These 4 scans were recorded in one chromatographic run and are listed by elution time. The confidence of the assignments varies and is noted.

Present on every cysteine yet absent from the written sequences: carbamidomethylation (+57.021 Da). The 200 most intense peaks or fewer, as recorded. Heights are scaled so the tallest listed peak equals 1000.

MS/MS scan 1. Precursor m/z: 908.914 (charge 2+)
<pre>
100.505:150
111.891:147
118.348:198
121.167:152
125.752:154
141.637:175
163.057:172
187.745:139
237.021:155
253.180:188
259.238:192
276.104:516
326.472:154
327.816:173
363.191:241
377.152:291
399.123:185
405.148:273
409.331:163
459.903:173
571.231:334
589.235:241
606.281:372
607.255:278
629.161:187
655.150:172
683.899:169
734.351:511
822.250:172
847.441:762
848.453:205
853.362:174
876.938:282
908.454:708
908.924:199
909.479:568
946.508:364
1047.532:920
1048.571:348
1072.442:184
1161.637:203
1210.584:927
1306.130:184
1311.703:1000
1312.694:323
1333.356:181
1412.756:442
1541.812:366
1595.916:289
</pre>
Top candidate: AGM(+15.99)ETTYTVLQNEDTK (90%)
Modified residues: oxidation on M3
Monoisotopic mass: 1815.8197 Da
Neutral mass: 1815.813 Da
Assignments: 276.104 -> b3+, 363.191 -> y3+, 377.152 -> a4+, 405.148 -> b4+, 589.235 -> b6-H2O+, 606.281 -> y5+, 607.255 -> b6+, 734.351 -> y6+, 853.362 -> b8-H2O+, 908.924 -> prec++, 946.508 -> y8+, 1047.532 -> y9+, 1210.584 -> y10+

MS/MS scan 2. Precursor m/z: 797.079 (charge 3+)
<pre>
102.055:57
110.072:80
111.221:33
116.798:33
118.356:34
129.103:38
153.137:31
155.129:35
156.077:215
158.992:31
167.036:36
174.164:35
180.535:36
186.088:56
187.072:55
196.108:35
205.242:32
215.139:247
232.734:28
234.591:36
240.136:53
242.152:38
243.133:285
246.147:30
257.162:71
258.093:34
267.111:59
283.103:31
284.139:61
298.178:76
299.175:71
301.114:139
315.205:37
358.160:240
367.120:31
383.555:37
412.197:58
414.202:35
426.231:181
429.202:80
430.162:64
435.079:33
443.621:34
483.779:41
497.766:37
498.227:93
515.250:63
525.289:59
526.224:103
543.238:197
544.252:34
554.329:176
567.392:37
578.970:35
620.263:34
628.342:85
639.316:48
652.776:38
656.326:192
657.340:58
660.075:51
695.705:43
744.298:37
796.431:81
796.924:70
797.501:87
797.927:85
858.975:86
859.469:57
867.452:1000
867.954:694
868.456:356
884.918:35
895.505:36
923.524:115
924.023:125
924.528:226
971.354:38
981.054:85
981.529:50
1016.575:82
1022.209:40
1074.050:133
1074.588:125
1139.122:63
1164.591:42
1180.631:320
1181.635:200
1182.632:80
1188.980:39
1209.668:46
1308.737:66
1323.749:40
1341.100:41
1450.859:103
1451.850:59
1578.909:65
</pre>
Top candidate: LEDANLPSLQKPCPSTLLQQH (90%)
Modified residues: only the fixed ones
Monoisotopic mass: 2388.2107 Da
Neutral mass: 2388.215 Da
Assignments: 102.055 -> immonium E, 110.072 -> immonium H, 156.077 -> y1+, 186.088 -> int AN, 187.072 -> int DA, 215.139 -> a2+, 242.152 -> int LQ, 243.133 -> b2+, 257.162 -> int QK, 258.093 -> int PC, 267.111 -> y2-NH3+, 284.139 -> y2+, 298.178 -> int LPS, 301.114 -> int DAN, 358.160 -> b3+, 412.197 -> y3+, 414.202 -> int DANL, 429.202 -> b4+, 515.250 -> a5+, 526.224 -> b5-NH3+, 543.238 -> b5+, 554.329 -> int PSLQK, 656.326 -> b6+, 867.452 -> y15++, 867.954 -> y15++ 13C, 868.456 -> y15++ 13C2, 1074.050 -> y19++, 1209.668 -> b11+

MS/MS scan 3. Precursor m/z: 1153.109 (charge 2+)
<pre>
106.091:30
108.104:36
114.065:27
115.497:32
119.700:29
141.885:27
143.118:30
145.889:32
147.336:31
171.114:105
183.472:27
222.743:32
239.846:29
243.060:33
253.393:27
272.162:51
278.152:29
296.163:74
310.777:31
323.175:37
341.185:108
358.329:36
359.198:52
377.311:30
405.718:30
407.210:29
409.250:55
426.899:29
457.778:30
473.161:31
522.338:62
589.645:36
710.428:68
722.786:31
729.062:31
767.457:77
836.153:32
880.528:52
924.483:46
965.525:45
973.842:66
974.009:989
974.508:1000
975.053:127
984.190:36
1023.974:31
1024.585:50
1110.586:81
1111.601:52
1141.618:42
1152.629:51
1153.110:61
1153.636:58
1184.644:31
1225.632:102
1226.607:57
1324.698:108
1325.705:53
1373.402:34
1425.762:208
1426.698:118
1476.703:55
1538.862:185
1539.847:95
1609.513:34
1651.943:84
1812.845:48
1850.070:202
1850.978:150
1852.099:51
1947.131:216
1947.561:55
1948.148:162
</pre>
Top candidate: AVTSPPTLLTVDSVTDTTVTMR (60%)
Neutral mass: 2304.203 Da
Assignments: 143.118 -> a2+, 171.114 -> b2+, 272.162 -> b3+, 278.152 -> int PPT-H2O, 296.163 -> int PPT, 341.185 -> b4-H2O+, 359.198 -> b4+, 407.210 -> y3+, 409.250 -> int PPTL, 880.528 -> b9+, 974.009 -> y18++, 974.508 -> y18++ 13C, 1153.110 -> prec++

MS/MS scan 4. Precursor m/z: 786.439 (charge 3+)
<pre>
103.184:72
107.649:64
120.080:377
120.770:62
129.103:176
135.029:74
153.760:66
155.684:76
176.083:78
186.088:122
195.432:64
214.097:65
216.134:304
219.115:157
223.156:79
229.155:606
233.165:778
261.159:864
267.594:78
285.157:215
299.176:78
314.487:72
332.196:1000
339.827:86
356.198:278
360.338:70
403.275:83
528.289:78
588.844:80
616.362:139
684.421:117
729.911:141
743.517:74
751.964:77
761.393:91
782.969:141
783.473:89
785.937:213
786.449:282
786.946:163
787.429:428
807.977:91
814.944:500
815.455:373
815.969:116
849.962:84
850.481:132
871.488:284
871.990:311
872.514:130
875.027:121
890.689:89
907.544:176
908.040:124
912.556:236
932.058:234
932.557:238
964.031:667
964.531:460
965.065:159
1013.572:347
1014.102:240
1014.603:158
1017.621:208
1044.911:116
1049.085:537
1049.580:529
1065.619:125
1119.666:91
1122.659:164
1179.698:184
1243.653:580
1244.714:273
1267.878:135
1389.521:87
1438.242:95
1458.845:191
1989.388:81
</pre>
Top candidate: IFAVNAIGISKPSM(+15.99)PSRPFVPL (90%)
Modified residues: oxidation on M14
Monoisotopic mass: 2356.2977 Da
Neutral mass: 2356.295 Da
Assignments: 120.080 -> immonium F, 186.088 -> int NA, 216.134 -> int SK, 219.115 -> int FA, 229.155 -> y2+, 233.165 -> a2+, 261.159 -> b2+, 285.157 -> int AVN, 332.196 -> b3+, 528.289 -> b5-NH3+, 814.944 -> y15++, 871.488 -> y16++, 871.990 -> y16++ 13C, 964.031 -> y18++, 964.531 -> y18++ 13C, 1013.572 -> y19++, 1049.085 -> y20++, 1049.580 -> y20++ 13C, 1243.653 -> y11+

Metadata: Species sampled: Homo sapiens. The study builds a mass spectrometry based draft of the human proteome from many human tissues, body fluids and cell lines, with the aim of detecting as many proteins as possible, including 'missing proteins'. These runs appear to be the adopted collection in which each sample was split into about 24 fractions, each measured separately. Fragmentation mode: HCD.